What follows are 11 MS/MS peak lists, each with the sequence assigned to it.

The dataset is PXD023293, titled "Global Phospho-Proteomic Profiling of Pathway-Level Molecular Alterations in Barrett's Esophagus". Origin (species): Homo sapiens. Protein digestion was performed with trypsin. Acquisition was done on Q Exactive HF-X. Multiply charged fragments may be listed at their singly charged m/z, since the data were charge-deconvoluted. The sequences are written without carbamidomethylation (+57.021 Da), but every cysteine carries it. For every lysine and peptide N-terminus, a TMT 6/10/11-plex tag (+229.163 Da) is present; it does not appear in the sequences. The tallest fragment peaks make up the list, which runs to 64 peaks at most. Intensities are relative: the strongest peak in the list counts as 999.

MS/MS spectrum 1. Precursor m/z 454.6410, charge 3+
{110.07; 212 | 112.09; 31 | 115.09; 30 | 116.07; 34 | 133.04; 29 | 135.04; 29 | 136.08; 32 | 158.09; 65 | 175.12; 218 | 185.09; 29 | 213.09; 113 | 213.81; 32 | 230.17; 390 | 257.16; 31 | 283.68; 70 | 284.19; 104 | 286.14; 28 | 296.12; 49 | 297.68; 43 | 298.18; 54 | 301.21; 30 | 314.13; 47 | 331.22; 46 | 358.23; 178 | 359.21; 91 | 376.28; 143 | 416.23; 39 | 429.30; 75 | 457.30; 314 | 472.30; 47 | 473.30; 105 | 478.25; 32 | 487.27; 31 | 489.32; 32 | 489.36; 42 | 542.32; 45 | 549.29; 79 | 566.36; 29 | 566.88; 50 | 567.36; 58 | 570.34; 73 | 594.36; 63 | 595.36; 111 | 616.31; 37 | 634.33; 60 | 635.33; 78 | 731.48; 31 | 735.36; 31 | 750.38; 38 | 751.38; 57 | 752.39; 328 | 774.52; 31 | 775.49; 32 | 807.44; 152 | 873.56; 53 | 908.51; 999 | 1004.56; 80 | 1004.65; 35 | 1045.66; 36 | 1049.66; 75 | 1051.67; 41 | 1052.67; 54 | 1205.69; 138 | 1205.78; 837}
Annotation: 376.28 -> y1 +K | 489.36 -> y2 +L | 775.49 -> y6 | 731.48 -> b3 +KGS | 873.56 -> b5 +AA | 230.17 -> cleaved tag
Proposed sequence: KGSAALK
Match probability: 90%
Molecular formula: C53[13C]12H115N12[15N]3O15 | Theoretical neutral mass: 1360.9011 Da | Precursor mass error: +0.1 ppm | Bonds covered: 4 of 6 | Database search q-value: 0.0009 | Protein: GRIP1-associated protein 1 (GRIPAP1, Q4V328) | Organism: Homo sapiens | Stretches of unproven order: G2-S3

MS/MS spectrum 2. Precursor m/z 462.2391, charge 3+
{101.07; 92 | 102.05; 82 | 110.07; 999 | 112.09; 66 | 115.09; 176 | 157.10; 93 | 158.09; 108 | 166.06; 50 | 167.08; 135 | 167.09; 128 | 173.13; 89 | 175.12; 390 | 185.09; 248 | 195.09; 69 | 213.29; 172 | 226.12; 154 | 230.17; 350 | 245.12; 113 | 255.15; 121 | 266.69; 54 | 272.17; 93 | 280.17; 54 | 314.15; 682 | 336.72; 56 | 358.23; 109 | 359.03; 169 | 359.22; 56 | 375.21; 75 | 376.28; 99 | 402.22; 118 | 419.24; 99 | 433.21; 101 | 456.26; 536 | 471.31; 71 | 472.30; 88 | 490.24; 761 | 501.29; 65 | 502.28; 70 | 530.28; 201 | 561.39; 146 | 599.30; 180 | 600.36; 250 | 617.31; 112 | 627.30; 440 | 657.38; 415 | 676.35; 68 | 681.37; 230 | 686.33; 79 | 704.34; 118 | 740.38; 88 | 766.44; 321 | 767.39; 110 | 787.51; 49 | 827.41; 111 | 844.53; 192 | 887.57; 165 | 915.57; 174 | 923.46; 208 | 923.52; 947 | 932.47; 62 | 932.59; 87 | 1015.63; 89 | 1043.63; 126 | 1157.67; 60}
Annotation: 175.12 -> y1 +R | 272.17 -> y2 +P | 456.26 -> y4 +PS | 681.37 -> y6 +PQ | 402.22 -> b2 +DG | 530.28 -> b3 +Q | 617.31 -> b4 +S | 704.34 -> b5 +S | 158.09 -> y1-NH3 | 255.15 -> y2-NH3 | 599.30 -> b4-H2O | 686.33 -> b5-H2O | 502.28 -> a3 | 676.35 -> a5 | 101.07 -> Q immonium | 112.09 -> R-NH3 immonium | 230.17 -> cleaved tag
Proposed sequence: DGQSSPQPSPR
Match probability: 99%
Molecular formula: C54[13C]4H94N17[15N]O21 | Theoretical neutral mass: 1383.6945 Da | Precursor mass error: +0.7 ppm | Bonds covered: 7 of 10 | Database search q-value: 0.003 | Protein: F-actin-uncapping protein LRRC16A (CARMIL1, Q5VZK9) | Organism: Homo sapiens | Stretches of unproven order: D1-G2, P6-Q7, P8-S9

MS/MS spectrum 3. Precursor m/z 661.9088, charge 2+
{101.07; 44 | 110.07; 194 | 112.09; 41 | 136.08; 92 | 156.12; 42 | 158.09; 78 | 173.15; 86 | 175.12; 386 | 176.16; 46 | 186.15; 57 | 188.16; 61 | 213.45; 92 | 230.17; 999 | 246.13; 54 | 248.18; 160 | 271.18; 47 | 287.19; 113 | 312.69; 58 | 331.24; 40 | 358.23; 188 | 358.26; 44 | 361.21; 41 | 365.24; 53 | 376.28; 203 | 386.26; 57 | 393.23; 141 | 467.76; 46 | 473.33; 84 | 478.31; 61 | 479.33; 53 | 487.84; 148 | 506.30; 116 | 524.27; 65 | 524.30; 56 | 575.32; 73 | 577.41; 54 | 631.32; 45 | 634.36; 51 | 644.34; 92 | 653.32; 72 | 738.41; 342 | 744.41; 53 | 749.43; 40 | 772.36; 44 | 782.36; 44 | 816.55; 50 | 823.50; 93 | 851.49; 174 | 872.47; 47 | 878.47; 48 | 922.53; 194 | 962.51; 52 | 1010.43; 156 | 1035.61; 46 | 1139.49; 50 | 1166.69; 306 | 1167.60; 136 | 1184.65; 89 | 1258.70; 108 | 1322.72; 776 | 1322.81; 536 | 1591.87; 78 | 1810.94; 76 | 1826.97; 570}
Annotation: 175.12 -> y1 +R | 287.19 -> b1 +G | 386.26 -> b2 +V | 738.41 -> b5 +THN | 851.49 -> b6 +I | 922.53 -> b7 +A | 1035.61 -> b8 +L | 158.09 -> y1-NH3 | 271.18 -> y2-NH3 | 358.26 -> a2 | 823.50 -> a6 | 1322.81 -> prec | 110.07 -> H immonium | 112.09 -> R-NH3 immonium | 230.17 -> cleaved tag
Proposed sequence: GVTHNIALLR
Match probability: 99%
Molecular formula: C56[13C]4H104N17[15N]O15 | Theoretical neutral mass: 1321.8033 Da | Precursor mass error: -0.2 ppm | Bonds covered: 7 of 9 | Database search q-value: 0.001 | Protein: Propionyl-CoA carboxylase alpha chain, mitochondrial (PCCA, P05165) | Organism: Homo sapiens | Stretches of unproven order: T3-N5

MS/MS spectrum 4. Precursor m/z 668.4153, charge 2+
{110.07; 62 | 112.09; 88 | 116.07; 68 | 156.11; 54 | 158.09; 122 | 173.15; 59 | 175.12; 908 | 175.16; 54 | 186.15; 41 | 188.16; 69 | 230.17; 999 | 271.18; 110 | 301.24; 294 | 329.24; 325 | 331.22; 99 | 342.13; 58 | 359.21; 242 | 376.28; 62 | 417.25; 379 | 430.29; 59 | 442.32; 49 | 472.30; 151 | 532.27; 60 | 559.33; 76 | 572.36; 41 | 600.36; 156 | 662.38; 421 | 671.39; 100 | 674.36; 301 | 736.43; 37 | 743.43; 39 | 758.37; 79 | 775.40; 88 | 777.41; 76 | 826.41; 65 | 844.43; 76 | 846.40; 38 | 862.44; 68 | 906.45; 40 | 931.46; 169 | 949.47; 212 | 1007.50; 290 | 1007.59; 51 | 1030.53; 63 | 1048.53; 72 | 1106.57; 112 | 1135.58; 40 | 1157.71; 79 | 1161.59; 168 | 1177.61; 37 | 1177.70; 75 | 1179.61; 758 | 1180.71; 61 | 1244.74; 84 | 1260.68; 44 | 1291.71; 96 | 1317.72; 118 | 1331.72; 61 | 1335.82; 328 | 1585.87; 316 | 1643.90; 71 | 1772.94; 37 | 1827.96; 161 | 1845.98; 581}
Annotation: 376.28 -> y1 +K | 736.43 -> y5 | 1007.59 -> y8 +LSA | 329.24 -> b1 +V | 442.32 -> b2 +L | 301.24 -> a1 | 1335.82 -> prec | 230.17 -> cleaved tag
Proposed sequence: VLSATSATK
Match probability: 90%
Molecular formula: C53[13C]8H108N12[15N]2O18 | Theoretical neutral mass: 1334.8175 Da | Precursor mass error: -1.1 ppm | Bonds covered: 4 of 8 | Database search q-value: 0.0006 | Protein: Exosome complex component 10 (EXOSC10, Q01780) | Organism: Homo sapiens | Stretches of unproven order: S3-A4, T5-T8

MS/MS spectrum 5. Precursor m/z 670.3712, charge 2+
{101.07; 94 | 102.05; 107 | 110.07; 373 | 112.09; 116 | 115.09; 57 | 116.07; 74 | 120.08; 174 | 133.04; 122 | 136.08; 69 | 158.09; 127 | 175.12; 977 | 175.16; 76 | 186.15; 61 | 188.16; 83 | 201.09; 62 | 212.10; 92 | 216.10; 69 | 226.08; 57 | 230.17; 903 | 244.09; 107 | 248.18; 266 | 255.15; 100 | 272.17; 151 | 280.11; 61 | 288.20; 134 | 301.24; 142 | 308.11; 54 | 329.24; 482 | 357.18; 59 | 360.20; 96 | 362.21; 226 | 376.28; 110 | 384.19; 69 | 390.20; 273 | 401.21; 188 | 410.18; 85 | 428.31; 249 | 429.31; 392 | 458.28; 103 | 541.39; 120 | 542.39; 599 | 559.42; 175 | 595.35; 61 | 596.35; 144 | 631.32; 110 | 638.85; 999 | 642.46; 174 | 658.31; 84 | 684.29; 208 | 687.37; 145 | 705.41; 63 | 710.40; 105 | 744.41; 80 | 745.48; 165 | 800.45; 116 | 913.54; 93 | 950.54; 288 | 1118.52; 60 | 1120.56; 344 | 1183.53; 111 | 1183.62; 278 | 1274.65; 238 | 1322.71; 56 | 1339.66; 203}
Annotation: 175.12 -> y1 +R | 950.54 -> y8 | 390.20 -> b1 +C | 687.37 -> b4 +PSI | 800.45 -> b5 +I | 913.54 -> b6 +L | 158.09 -> y1-NH3 | 410.18 -> y3-NH3 | 362.21 -> a1 | 110.07 -> H immonium | 112.09 -> R-NH3 immonium | 133.04 -> C(cam) immonium | 230.17 -> cleaved tag
Proposed sequence: CPSIILHDR
Match probability: 99%
Molecular formula: C55[13C]4H99N16[15N]O16S | Theoretical neutral mass: 1338.7281 Da | Precursor mass error: -0.2 ppm | Bonds covered: 5 of 8 | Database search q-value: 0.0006 | Protein: Prenylcysteine oxidase 1 (PCYOX1, Q9UHG3) | Organism: Homo sapiens | Stretches of unproven order: P2-I4, H7-D8

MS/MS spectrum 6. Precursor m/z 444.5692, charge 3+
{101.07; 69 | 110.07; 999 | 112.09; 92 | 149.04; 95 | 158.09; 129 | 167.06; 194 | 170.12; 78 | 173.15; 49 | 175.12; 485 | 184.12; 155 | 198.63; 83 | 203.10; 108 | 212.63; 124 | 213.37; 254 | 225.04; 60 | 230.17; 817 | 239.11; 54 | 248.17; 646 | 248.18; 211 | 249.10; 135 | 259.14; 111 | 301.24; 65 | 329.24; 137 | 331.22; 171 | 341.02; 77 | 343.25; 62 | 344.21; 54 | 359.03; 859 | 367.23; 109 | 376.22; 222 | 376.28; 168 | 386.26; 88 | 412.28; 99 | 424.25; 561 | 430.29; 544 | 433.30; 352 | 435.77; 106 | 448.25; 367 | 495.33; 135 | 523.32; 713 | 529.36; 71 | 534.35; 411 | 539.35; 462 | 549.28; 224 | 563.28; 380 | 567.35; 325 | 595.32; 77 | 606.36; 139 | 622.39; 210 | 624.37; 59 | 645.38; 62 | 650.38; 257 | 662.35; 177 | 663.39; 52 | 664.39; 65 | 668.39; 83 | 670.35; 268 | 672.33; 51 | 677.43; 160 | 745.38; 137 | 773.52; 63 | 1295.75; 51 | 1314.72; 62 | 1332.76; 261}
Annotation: 175.12 -> y1 +R | 448.25 -> y4 +ATT | 563.28 -> y5 +D | 662.35 -> y6 +V | 367.23 -> b1 +H | 184.12 -> b1²⁺ | 424.25 -> b2 +G | 212.63 -> b2²⁺ | 523.32 -> b3 +V | 670.35 -> b4 +M(ox) | 158.09 -> y1-NH3 | 259.14 -> y2-NH3 | 745.38 -> y7-CH4SO | 606.36 -> b4-CH4SO | 495.33 -> a3 | 110.07 -> H immonium | 112.09 -> R-NH3 immonium | 230.17 -> cleaved tag
Proposed sequence: HGVM(ox)VDATTR
Match probability: 99%
Molecular formula: C52[13C]4H95N16[15N]O18S | Theoretical neutral mass: 1330.6866 Da | Precursor mass error: -0.6 ppm | Bonds covered: 7 of 9 | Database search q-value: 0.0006 | Protein: Ankyrin-1 (ANK1, P16157) | Organism: Homo sapiens | Stretches of unproven order: A7-T9

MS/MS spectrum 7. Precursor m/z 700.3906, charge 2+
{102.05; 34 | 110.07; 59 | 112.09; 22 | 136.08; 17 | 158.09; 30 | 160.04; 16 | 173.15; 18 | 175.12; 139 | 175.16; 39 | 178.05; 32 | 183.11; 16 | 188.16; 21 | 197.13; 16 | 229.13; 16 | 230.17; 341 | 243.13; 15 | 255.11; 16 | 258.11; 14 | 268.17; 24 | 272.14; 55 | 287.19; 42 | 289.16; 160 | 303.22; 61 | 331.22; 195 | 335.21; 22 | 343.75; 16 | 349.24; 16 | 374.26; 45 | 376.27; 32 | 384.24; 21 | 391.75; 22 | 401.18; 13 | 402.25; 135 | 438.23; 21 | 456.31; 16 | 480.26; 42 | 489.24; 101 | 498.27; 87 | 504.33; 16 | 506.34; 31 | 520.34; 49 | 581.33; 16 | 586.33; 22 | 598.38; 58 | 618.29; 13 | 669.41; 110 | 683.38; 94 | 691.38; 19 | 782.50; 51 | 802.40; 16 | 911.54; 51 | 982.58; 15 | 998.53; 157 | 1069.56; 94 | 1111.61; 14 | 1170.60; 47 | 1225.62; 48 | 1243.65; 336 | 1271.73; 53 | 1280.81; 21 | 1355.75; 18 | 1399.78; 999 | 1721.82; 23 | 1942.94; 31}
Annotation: 175.12 -> y1 +R | 289.16 -> y2 +N | 489.24 -> y4 +AE | 618.29 -> y5 +E | 802.40 -> y7 +AL | 998.53 -> y9 +PV | 1069.56 -> y10 +A | 331.22 -> b1 +T | 402.25 -> b2 +A | 598.38 -> b4 +PV | 669.41 -> b5 +A | 782.50 -> b6 +L | 911.54 -> b7 +E | 982.58 -> b8 +A | 1111.61 -> b9 +E | 158.09 -> y1-NH3 | 272.14 -> y2-NH3 | 401.18 -> y3-NH3 | 384.24 -> b2-H2O | 303.22 -> a1 | 374.26 -> a2 | 691.38 -> prec-H2O²⁺ | 1399.78 -> prec | 268.17 -> internal APV | 581.33 -> internal PVALEA | 102.05 -> E immonium | 112.09 -> R-NH3 immonium | 230.17 -> cleaved tag
Proposed sequence: TAPVALEAENR
Match probability: 99%
Molecular formula: C57[13C]4H103N16[15N]O20 | Theoretical neutral mass: 1398.7670 Da | Precursor mass error: -0.2 ppm | Bonds covered: 9 of 10 | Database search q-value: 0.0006 | Protein: Synaptotagmin-like protein 2 (SYTL2, Q9HCH5) | Organism: Homo sapiens | Stretches of unproven order: P3-V4

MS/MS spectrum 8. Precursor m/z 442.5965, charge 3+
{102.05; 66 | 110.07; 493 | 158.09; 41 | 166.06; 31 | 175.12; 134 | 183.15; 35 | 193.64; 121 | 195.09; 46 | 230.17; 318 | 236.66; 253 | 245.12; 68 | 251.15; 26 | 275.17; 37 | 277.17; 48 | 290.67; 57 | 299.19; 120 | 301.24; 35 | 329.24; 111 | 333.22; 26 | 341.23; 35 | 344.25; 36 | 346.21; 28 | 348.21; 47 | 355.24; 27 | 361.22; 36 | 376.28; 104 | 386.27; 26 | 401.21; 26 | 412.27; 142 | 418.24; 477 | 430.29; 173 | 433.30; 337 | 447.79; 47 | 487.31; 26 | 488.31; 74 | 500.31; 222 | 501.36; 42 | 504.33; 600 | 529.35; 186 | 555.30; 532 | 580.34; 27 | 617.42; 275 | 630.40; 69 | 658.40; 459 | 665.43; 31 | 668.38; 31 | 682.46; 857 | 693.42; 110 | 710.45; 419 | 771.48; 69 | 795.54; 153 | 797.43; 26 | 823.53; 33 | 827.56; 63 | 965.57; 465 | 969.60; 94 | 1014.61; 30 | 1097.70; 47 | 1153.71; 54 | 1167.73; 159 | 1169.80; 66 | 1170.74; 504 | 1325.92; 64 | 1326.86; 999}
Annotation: 175.12 -> y1 +R | 361.22 -> y3 +VS | 418.24 -> y4 +G | 555.30 -> y5 +H | 668.38 -> y6 +I | 797.43 -> y7 +E | 329.24 -> b1 +V | 430.29 -> b2 +T | 529.35 -> b3 +V | 658.40 -> b4 +E | 771.48 -> b5 +I | 965.57 -> b7 +HG | 158.09 -> y1-NH3 | 245.12 -> y2-NH3 | 401.21 -> y4-NH3 | 412.27 -> b2-H2O | 301.24 -> a1 | 501.36 -> a3 | 630.40 -> a4 | 102.05 -> E immonium | 110.07 -> H immonium | 230.17 -> cleaved tag
Proposed sequence: VTVEIHGVSR
Match probability: 99%
Molecular formula: C55[13C]4H101N16[15N]O17 | Theoretical neutral mass: 1324.7666 Da | Precursor mass error: +0.8 ppm | Bonds covered: 8 of 9 | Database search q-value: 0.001 | Protein: 1-phosphatidylinositol 4,5-bisphosphate phosphodiesterase delta-1 (PLCD1, P51178) | Organism: Homo sapiens | Stretches of unproven order: V8-S9

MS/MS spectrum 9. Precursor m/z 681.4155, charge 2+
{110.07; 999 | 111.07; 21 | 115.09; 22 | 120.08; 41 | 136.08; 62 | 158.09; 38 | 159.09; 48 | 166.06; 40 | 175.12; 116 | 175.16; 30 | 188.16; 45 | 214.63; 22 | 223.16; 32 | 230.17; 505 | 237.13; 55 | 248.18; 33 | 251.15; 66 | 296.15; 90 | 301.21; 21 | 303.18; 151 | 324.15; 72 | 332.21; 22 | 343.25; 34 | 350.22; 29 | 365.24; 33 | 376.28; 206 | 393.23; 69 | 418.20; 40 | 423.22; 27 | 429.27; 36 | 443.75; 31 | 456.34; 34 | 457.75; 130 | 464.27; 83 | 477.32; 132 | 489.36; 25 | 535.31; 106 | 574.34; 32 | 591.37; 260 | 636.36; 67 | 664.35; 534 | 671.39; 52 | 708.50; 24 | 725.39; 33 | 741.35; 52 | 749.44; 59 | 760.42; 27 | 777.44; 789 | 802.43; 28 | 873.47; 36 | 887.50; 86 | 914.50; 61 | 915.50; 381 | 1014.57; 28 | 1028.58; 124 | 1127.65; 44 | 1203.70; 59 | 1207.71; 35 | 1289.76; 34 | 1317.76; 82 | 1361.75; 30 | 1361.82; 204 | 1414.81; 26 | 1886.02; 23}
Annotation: 376.28 -> y1 +K | 489.36 -> y2 +L | 301.21 -> b1 +A | 429.27 -> b3 +GA | 671.39 -> b5 +LE | 802.43 -> b6 +M | 873.47 -> b7 +A | 1361.82 -> prec | 230.17 -> cleaved tag
Proposed sequence: AGALEMALK
Match probability: 90%
Molecular formula: C55[13C]8H110N12[15N]2O16S | Theoretical neutral mass: 1360.8154 Da | Precursor mass error: +0.8 ppm | Bonds covered: 6 of 8 | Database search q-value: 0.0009 | Protein: Polyunsaturated fatty acid lipoxygenase ALOX12 (ALOX12, P18054) | Organism: Homo sapiens | Stretches of unproven order: G2-A3, L4-E5

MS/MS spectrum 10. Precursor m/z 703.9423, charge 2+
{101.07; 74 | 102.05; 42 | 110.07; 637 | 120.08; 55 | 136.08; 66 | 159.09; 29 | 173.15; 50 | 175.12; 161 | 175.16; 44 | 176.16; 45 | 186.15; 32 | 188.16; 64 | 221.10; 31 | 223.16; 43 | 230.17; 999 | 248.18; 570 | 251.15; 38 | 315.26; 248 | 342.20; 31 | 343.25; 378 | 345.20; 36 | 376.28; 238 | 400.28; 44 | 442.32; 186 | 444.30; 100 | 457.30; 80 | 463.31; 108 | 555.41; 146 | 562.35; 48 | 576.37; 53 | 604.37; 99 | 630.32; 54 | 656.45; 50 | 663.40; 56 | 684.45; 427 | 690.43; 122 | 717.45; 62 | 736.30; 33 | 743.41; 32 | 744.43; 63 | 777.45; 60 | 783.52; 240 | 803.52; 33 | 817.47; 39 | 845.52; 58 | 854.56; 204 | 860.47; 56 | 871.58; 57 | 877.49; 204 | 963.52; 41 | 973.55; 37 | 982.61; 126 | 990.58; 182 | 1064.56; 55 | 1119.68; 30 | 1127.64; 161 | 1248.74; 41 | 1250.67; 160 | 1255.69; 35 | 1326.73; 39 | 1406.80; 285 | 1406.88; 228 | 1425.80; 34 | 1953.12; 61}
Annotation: 376.28 -> y1 +K | 463.31 -> y2 +S | 690.43 -> y4 +QV | 803.52 -> y5 +I | 343.25 -> b1 +L | 457.30 -> b2 +N | 604.37 -> b3 +F | 717.45 -> b4 +I | 845.52 -> b5 +Q | 315.26 -> a1 | 576.37 -> a3 | 1406.88 -> prec | 101.07 -> Q immonium | 120.08 -> F immonium | 230.17 -> cleaved tag
Proposed sequence: LNFIQVSK
Match probability: 99%
Molecular formula: C60[13C]8H113N13[15N]2O16 | Theoretical neutral mass: 1405.8699 Da | Precursor mass error: +0.1 ppm | Bonds covered: 7 of 7 | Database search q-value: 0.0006 | Protein: Integrator complex subunit 9 (INTS9, Q9NV88) | Organism: Homo sapiens | Stretches of unproven order: none

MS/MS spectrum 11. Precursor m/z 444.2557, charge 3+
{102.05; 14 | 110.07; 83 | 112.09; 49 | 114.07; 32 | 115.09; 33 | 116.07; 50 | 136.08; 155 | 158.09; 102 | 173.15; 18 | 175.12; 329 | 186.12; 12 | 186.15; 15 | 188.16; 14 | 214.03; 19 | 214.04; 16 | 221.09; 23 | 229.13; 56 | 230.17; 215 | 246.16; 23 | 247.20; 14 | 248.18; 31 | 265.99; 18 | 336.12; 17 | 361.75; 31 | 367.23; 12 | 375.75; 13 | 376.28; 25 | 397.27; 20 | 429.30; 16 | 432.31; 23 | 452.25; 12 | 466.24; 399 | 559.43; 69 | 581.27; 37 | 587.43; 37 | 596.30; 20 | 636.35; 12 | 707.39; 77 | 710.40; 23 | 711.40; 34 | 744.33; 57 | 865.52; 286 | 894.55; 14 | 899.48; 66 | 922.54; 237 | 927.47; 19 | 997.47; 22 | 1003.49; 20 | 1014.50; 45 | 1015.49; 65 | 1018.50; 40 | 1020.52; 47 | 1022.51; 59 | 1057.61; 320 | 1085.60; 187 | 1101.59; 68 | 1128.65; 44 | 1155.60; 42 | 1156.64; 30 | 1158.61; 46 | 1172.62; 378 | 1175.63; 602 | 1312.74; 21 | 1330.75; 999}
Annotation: 175.12 -> y1 +R | 246.16 -> y2 +A | 466.24 -> y4 +GY | 581.27 -> y5 +D | 744.33 -> y6 +Y | 587.43 -> b1 +K | 375.75 -> b2²⁺ +Y | 865.52 -> b3 +D | 922.54 -> b4 +G | 1085.60 -> b5 +Y | 1156.64 -> b6 +A | 158.09 -> y1-NH3 | 229.13 -> y2-NH3 | 559.43 -> a1 | 894.55 -> a4 | 1057.61 -> a5 | 1128.65 -> a6 | 1330.75 -> prec | 336.12 -> internal YDG | 112.09 -> R-NH3 immonium | 136.08 -> Y immonium | 230.17 -> cleaved tag
Proposed sequence: KYDGYAR
Match probability: 99%
Molecular formula: C55[13C]8H97N13[15N]2O16 | Theoretical neutral mass: 1329.7447 Da | Precursor mass error: +0.4 ppm | Bonds covered: 6 of 6 | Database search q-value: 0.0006 | Protein: Unconventional myosin-Ie (MYO1E, Q12965) | Organism: Homo sapiens | Stretches of unproven order: none